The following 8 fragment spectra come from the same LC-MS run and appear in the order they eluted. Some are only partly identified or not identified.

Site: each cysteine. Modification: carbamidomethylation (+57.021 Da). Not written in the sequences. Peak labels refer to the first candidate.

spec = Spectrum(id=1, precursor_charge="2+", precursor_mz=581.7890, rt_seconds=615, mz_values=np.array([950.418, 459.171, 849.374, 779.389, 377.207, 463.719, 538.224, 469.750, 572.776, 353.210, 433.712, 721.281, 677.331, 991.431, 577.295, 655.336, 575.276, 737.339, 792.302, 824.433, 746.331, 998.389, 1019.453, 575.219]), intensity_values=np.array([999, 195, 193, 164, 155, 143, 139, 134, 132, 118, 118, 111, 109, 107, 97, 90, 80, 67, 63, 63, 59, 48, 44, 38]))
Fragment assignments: 377.207 [y3], 677.331 [y6], 849.374 [y8], 950.418 [y9], 572.776 [parent-H2O^2]
Interpretation: VITGDNADTTR
Probability correct: 90%
Close rivals: n/a

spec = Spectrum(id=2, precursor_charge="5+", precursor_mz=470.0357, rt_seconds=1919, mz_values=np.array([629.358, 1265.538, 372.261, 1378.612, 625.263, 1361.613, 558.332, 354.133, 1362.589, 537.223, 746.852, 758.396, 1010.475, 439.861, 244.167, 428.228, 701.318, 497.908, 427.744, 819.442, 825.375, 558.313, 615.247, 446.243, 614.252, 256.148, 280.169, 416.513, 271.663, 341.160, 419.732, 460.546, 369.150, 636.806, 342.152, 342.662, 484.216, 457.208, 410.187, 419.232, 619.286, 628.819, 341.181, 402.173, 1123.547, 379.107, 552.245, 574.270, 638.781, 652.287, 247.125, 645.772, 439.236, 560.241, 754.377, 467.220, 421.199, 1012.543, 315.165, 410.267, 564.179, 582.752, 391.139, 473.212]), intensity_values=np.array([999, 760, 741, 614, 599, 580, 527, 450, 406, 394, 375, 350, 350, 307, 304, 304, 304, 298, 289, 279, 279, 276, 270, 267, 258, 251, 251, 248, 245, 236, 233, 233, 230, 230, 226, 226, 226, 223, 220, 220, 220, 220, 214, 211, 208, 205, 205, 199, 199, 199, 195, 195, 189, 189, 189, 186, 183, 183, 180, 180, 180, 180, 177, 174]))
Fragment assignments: 244.167 [y2], 372.261 [y3], 558.332 [y5], 629.358 [y6], 758.396 [y7], 428.228 [y8^2], 1123.547 [b9], 497.908 [b13^3], 419.232 [y8-H2O^2], 315.165 [internal-GEK], 369.150 [internal-HSGS], 421.199 [internal-PWH], 467.220 [internal-ITDH], 419.732 [y8-H2O^2 isotope]
Interpretation: IITDHPYPWHSGSPEAGEKPK
Probability correct: 90%
Close rivals: n/a

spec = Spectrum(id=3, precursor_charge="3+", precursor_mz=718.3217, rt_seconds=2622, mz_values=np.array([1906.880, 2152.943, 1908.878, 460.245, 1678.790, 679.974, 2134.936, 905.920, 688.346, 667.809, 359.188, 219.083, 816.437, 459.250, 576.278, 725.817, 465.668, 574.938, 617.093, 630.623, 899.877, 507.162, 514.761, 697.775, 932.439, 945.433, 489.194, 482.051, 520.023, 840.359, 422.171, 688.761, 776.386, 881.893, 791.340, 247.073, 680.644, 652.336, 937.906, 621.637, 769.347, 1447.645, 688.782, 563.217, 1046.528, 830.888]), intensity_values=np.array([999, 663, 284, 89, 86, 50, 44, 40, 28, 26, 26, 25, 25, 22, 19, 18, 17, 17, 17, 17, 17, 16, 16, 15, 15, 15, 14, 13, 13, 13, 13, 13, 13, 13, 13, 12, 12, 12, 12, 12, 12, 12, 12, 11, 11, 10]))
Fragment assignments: 359.188 [y3], 460.245 [y4], 688.346 [y6], 816.437 [y7], 459.250 [y8^2], 1046.528 [y9], 652.336 [y11^2], 1678.790 [y14], 1906.880 [y16], 679.974 [y17^3], 247.073 [b2], 514.761 [y9-H2O^2], 830.888 [y14-H2O^2], 945.433 [y16-NH3^2], 937.906 [b16-NH3^2], 219.083 [a2]
Interpretation: DMPMEMDKEETKLDTPDK
Probability correct: 99%
Close rivals: n/a

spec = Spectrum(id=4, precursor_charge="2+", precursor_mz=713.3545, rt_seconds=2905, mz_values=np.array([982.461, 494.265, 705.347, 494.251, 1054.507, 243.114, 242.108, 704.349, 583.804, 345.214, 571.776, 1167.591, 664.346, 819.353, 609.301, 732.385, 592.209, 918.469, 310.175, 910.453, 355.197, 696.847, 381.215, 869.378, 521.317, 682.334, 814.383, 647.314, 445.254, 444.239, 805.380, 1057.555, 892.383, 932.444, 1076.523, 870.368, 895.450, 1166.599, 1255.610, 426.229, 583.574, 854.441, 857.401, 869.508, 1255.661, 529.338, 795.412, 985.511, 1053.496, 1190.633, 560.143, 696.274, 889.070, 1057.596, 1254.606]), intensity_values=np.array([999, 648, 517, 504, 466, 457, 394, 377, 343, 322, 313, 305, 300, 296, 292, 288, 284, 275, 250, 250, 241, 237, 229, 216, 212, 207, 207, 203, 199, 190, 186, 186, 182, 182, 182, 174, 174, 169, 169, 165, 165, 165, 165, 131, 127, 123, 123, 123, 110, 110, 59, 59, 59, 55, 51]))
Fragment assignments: 310.175 [y2], 494.265 [y4], 869.378 [y7], 982.461 [y8], 1053.496 [y9], 444.239 [b5], 932.444 [b9], 805.380 [y7-CH4SO], 918.469 [y8-CH4SO], 355.197 [b4-H2O], 426.229 [b5-H2O], 704.349 [parent-H2O^2]
Interpretation: TASLAIM[Oxidation]NNPSYK
Probability correct: 99%
Close rivals: n/a

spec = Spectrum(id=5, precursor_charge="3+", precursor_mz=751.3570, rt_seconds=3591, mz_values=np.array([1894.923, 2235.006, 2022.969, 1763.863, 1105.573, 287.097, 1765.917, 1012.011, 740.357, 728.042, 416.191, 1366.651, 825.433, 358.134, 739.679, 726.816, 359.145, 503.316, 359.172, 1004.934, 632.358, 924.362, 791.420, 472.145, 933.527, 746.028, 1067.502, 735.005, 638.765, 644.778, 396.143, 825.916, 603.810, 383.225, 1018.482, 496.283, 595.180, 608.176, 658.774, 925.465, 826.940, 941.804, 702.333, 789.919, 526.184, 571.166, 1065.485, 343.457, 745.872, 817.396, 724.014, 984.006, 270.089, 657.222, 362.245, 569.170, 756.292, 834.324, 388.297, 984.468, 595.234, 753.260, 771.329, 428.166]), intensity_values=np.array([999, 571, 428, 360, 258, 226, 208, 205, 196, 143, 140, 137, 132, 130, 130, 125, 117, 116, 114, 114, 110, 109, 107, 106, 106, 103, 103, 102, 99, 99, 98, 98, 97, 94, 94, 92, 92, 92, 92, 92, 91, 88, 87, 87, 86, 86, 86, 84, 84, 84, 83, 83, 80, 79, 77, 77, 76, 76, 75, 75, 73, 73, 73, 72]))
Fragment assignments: 388.297 [y3], 503.316 [y4], 632.358 [y5], 933.527 [y8], 1105.573 [y10], 603.810 [y11^2], 1366.651 [y12], 740.357 [y13^2], 789.919 [y14^2], 825.433 [y15^2], 1763.863 [y16], 1894.923 [y17], 2022.969 [y19], 1012.011 [y19^2], 287.097 [b3], 358.134 [b4], 472.145 [b5-NH3], 657.222 [b7-NH3], 756.292 [b8-NH3]
Interpretation: DNGAMNAVICTDGTSIEDLKK
Probability correct: 99%
Close rivals: n/a

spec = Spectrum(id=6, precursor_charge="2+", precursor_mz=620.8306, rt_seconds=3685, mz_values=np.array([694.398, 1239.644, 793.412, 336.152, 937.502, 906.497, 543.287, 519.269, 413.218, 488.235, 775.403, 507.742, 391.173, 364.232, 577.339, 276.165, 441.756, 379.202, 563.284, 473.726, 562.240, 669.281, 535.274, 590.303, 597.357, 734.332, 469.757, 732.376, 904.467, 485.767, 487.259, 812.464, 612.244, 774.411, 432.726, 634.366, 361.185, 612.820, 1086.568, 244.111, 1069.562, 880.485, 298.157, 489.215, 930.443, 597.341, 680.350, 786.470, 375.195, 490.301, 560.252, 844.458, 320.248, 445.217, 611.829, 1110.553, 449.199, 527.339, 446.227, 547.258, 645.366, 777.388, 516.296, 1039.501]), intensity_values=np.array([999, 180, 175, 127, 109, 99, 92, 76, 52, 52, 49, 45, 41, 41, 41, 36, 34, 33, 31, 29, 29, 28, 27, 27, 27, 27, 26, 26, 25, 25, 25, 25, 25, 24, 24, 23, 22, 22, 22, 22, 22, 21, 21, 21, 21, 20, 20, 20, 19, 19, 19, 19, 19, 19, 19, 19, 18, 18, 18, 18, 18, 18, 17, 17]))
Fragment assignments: 276.165 [y2], 413.218 [y3], 597.341 [y5], 694.398 [y6], 880.485 [y7], 937.502 [y8], 361.185 [b4], 547.258 [b5], 519.269 [a5], 611.829 [parent-H2O^2], 391.173 [internal-FGW]
Interpretation: GVFGWPAIHTR
Probability correct: 99%
Close rivals: n/a
Apparently also in the isolation window: TAYIDTSVLMK (2+), giving 336.152 [b3], 490.301 [y4], 577.339 [y5], 793.412 [y7], 906.497 [y8], 1069.562 [y9]

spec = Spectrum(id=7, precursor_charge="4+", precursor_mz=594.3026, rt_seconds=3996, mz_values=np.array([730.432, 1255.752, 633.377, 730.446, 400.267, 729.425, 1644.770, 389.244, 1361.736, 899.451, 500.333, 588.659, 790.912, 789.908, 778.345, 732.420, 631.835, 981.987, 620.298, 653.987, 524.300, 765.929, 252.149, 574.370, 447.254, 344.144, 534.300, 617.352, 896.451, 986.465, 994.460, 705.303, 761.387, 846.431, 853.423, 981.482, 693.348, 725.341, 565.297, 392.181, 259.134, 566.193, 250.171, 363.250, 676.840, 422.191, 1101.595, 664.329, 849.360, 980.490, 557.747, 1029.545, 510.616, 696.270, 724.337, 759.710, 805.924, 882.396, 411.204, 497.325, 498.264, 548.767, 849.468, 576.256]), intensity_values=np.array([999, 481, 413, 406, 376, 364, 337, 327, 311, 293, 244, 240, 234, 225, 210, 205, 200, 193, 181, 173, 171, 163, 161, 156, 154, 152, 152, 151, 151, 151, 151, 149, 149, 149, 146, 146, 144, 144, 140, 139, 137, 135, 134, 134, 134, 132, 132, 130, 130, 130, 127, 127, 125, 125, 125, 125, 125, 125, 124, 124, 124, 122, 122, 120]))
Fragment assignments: 389.244 [y3], 633.377 [y5], 730.432 [y6], 1029.545 [y9], 761.387 [y13^2], 789.908 [y14^2], 980.490 [y17^2], 653.987 [y17^3], 725.341 [b6], 853.423 [b8], 1644.770 [b15], 778.345 [b14-H2O^2], 392.181 [internal-DIY]
Interpretation: VSDIYFAGHFHANNAPMILTR
Probability correct: 90%
Close rivals: n/a

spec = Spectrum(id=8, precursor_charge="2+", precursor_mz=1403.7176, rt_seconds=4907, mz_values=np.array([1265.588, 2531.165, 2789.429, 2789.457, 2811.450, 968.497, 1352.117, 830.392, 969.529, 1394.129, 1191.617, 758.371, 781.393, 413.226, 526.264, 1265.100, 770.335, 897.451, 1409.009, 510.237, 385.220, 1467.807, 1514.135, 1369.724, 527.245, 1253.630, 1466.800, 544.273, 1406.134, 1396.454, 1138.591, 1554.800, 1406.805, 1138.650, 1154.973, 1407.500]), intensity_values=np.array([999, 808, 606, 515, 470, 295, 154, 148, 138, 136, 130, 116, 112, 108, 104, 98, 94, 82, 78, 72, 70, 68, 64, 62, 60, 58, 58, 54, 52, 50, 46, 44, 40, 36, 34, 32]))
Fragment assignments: 758.371 [y7], 968.497 [y9], 1138.591 [y11], 1253.630 [y12], 544.273 [b6], 830.392 [b9], 526.264 [b6-H2O], 527.245 [b6-NH3]
Interpretation: GTASLNGTQDPLWVLDGLPLEGNDVPK
Probability correct: 60%
Close rivals: n/a

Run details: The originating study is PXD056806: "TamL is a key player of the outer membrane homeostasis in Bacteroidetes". Species sampled: Flavobacterium johnsoniae. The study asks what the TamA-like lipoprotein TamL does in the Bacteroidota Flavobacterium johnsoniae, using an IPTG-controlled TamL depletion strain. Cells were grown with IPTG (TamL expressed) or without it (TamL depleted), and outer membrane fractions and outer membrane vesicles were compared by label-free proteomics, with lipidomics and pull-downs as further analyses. Enzymatic digestion was performed using trypsin. What were the spectra measured on? timsTOF Pro.